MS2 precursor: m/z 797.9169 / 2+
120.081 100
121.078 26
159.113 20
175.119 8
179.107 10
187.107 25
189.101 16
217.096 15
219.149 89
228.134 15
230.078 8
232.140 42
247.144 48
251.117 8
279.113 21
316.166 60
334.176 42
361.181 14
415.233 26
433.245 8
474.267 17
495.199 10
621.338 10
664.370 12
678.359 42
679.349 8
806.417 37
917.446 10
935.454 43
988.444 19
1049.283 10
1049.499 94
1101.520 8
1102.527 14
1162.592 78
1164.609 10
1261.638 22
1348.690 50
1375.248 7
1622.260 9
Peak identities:
175.119	y1 +R
232.140	y2 +G
361.181	y3 +E
474.267	y4 +L
621.338	y5 +F
678.359	y6 +G
806.417	y7 +Q
935.454	y8 +E
1049.499	y9 +N
1162.592	y10 +L
1261.638	y11 +V
1348.690	y12 +S
247.144	b2 +FV
334.176	b3 +S
433.245	b4 +V
917.446	y8-H2O
316.166	b3-H2O
415.233	b4-H2O
219.149	a2
159.113	internal-VS-CO
187.107	internal-VS
228.134	internal-LN
120.081	immonium F
Match: FVSVLNEQGFLEGR [99%]
Modified residues: none
Chemical formula: C72H111N19O22
Calculated monoisotopic mass: 1593.8151 Da
Mass error: +2.6 ppm
Share of listed intensity explained: 81%
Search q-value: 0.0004

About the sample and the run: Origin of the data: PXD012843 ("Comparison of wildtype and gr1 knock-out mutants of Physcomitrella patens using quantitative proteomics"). This sample is of Physcomitrium patens origin. Conditions of this sample: material: protonema; treatment: low light; mixed genotypes: wild type background (plastid roGFP2 sensor line) and gr1 knockout. The proteins were cleaved with trypsin. The instrument was Q Exactive, and the fragmentation method was HCD.